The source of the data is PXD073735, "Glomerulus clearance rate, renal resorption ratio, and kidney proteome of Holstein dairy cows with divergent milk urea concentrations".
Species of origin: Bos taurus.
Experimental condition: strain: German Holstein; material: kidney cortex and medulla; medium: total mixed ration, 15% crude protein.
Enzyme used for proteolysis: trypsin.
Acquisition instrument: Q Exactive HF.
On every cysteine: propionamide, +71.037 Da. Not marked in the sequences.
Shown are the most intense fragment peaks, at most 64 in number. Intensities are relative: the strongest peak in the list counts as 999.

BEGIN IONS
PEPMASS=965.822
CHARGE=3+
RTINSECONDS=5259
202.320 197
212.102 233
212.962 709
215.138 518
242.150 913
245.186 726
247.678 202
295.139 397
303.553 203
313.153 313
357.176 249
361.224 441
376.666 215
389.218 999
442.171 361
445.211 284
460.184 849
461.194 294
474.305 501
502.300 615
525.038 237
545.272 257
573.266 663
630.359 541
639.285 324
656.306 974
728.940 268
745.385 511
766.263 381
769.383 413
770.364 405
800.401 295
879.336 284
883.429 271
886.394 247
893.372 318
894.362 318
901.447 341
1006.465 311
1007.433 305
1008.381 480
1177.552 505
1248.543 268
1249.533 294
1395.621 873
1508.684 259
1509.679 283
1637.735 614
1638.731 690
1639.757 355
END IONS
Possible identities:
  GLAFIQDPDGYW(+31.99)IEILNPNTM(+15.99)ITII (0.40)
  anything else (0.60)
Identified fragments: b3 at 242.15; y2 at 245.19; int. IQD at 357.18; a4 at 361.22; b4 at 389.22; int. PNTM(+15.99) at 460.18; a5 at 474.31; b5 at 502.30; int. PNTM(+15.99)I at 573.27; b6 at 630.36; b7 at 745.39; b11 at 1177.55; b12 at 1395.62; b14 at 1637.74; b14 iso1 at 1638.73